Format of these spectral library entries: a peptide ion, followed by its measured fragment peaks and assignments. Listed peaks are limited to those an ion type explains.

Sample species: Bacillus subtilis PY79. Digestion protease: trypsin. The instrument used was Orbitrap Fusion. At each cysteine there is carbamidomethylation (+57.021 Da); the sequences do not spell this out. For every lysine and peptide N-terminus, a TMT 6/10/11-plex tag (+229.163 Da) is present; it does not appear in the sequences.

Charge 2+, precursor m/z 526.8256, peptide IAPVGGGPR
112.087 | 1 imm R-NH3
158.093 | 2 y1-NH3
175.119 | 3 y1
230.171 | 28 intact tag
255.146 | 8 y2-NH3
272.172 | 1 y2
312.167 | 5 y3-NH3
315.260 | 11 a1
343.255 | 14 b1
369.189 | 2 y4-NH3
386.297 | 2 a2
414.292 | 17 b2
426.211 | 4 y5-NH3
443.237 | 2 y5
511.345 | 2 b3
518.317 | 5 precursor-NH3 2+
542.306 | 1 y6
582.419 | 3 a4
610.414 | 5 b4
622.332 | 5 y7-NH3
639.359 | 17 y7
667.435 | 4 b5
693.370 | 4 y8-NH3
696.462 | 1 a6
710.396 | 23 y8
724.456 | 5 b6
753.483 | 2 a7
781.478 | 10 b7
1052.644 | 100 precursor
How sure: 0.99